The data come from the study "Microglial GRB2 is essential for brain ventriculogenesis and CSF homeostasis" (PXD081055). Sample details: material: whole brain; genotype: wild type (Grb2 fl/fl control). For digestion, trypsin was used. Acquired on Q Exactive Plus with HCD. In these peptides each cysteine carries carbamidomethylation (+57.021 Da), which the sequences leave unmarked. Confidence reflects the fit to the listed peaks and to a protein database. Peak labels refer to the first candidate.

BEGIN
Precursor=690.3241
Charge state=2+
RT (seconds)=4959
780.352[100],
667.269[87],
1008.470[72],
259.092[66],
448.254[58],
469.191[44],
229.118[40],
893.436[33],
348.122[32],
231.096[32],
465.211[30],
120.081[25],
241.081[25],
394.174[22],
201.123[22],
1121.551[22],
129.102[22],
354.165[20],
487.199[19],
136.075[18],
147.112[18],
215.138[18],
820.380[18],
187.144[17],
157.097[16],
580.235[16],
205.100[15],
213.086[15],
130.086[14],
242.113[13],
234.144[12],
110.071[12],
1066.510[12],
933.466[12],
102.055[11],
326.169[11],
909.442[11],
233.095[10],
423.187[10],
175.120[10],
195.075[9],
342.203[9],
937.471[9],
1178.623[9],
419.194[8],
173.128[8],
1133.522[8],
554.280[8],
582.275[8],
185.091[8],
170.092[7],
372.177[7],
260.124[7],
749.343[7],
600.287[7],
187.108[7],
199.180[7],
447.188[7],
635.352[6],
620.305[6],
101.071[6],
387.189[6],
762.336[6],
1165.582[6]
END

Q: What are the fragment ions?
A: 102.055 a1, 129.102 y1-H2O, 130.086 y1-NH3, 147.112 y1, 173.128 int. LS-CO, 201.123 int. LS, 229.118 int. ID, 231.096 a2, 234.144 y2, 241.081 b2-H2O, 259.092 b2, 342.203 int. IDI, 354.165 b3-H2O, 372.177 b3, 387.189 int. LSDA, 394.174 y3, 465.211 y4, 469.191 b4-H2O, 487.199 b4, 580.235 y5, 582.275 b5-H2O, 600.287 b5, 667.269 y6, 762.336 y7-H2O, 780.352 y7, 893.436 y8, 1008.470 y9, 1121.551 y10

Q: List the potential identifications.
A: EEIDILSDACSK
Conf.: 99%
Not ruled out: n/a

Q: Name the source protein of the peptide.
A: Mitochondrial proton/calcium exchanger protein (Letm1, Q9Z2I0), residues 542 to 553.

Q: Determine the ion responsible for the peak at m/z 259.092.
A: The signal at m/z 259.092 is annotated b2: the first 2 residues (EE), charge 1+.

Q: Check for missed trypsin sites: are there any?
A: Missed cleavages: none.

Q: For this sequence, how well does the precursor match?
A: Calculation gives m/z 690.3216, hence an error of +3.6 ppm.